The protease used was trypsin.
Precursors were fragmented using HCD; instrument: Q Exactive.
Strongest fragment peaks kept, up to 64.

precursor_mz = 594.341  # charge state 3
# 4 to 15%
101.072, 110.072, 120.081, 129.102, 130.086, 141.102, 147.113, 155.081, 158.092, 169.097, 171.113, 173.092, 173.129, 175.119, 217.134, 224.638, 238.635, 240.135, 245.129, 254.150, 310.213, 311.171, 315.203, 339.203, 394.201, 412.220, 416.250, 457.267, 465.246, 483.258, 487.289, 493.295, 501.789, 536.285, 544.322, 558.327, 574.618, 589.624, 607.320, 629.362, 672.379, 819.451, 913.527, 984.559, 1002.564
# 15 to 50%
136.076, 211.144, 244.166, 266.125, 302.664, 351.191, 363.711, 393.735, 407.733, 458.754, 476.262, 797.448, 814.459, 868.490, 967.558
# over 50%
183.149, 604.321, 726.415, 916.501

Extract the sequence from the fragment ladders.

For the precursor at m/z 594.341 in charge state 3+, the neutral mass is 1780.001 Da.

y series read C-terminus first; origin at water plus a proton (19.018):
y1 147.113: +128.095 = K
y2 244.166: +97.053 = P
y3 315.203: +71.037 = A
y4 416.250: +101.047 = T
y5 487.289: +71.039 = A
y6 558.327: +71.038 = A
y7 629.362: +71.035 = A
y8 726.415: +97.053 = P
y9 797.448: +71.033 = A
y10 868.490: +71.042 = A
y11 967.558: +99.068 = V
Subtracting the last y ion from MH+: 813.45 = unidentified residues

b series from the N-terminal end, starting value H+ (1.007):
b2 266.125: +265.118 = a gap consistent with H + Q
b4 476.262: +210.137 = a gap consistent with L/I + P
b5 604.321: +128.059 = Q
b7 814.459: +210.138 = a gap consistent with L/I + P
b8 913.527: +99.068 = V
b9 984.559: +71.032 = A

So far the sequence reads <gap 265.118><gap 210.137>Q<gap 210.138>VAAPAAATAPK, with masses in place of the unread parts.

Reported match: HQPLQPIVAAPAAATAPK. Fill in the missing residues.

HQ weighs 265.117, for the gap of 265.118.
PL weighs 210.137, for the gap of 210.137.
PI weighs 210.137, for the gap of 210.138.
The peptide's calculated mass is 1780.000 Da.

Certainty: secure
What each peak is:
mz,ion
101.072,Imm-Q
110.072,Imm-H
129.102,y1-H2O
130.086,y1-NH3
141.102,int AP-CO
147.113,y1
155.081,int AT-H2O
169.097,int AP
171.113,int VA
173.092,int AT
183.149,int PL-CO
211.144,int PL
238.635,b4²⁺
240.135,int AAP
244.166,y2
266.125,b2
302.664,b5²⁺
310.213,int PIV
311.171,int AAPA
315.203,y3
339.203,int QPL
351.191,b6²⁺
363.711,y8²⁺
407.733,b7²⁺
412.220,int PAAAT
416.250,y4
457.267,b8²⁺
476.262,b4
483.258,int PAAATA
487.289,y5
558.327,y6
604.321,b5
629.362,y7
726.415,y8
797.448,y9
814.459,b7
868.490,y10
913.527,b8
967.558,y11
984.559,b9